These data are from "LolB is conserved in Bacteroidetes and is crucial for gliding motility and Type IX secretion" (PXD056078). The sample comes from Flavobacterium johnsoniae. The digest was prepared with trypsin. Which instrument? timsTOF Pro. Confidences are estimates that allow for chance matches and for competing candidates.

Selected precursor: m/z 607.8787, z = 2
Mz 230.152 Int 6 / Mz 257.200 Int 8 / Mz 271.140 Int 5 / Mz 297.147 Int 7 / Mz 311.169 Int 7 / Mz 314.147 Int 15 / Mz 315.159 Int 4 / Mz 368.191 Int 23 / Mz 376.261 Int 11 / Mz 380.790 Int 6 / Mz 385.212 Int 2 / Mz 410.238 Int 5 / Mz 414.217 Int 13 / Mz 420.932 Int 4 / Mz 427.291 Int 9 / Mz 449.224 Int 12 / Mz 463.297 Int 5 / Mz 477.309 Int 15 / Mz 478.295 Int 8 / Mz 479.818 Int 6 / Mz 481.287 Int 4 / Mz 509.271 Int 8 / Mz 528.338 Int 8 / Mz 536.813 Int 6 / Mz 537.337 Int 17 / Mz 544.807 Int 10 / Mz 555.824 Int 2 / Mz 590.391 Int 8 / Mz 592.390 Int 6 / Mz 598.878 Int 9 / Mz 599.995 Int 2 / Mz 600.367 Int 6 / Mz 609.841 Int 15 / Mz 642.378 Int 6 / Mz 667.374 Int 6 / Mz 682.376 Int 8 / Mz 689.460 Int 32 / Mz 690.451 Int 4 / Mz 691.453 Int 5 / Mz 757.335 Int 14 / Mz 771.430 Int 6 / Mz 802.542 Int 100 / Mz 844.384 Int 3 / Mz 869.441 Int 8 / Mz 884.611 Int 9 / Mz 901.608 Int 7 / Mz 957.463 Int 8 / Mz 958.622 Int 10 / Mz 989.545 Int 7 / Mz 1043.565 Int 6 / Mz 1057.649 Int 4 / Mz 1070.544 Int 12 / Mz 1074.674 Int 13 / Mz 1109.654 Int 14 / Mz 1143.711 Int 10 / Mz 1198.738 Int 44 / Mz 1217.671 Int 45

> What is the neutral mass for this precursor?
That works out to 1213.743 Da: (m/z − 1.00728) × 2.

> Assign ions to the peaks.
y7: 802.542
y6: 689.460
b4: 314.147
y4: 477.309
y3: 376.261
y9: 958.622
y11: 1143.711
int. IVIT: 427.291
parent-18^2+: 598.878
y2-18: 257.200
y5: 590.391
b6-17: 509.271
y8: 901.608
y9^2+: 479.818
int. NGV: 271.140

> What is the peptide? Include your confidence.
AANGVIVITTKK [very high]

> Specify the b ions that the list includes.
b4.

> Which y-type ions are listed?
y3, y4, y5, y6, y7, y8, y9 and y11.

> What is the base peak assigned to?
The signal at m/z 802.542 is annotated y7: the last 7 residues (IVITTKK), charge 1+.

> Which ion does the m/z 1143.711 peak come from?
The ion at m/z 1143.711 is y11, corresponding to the last 11 residues (ANGVIVITTKK), charge 1+.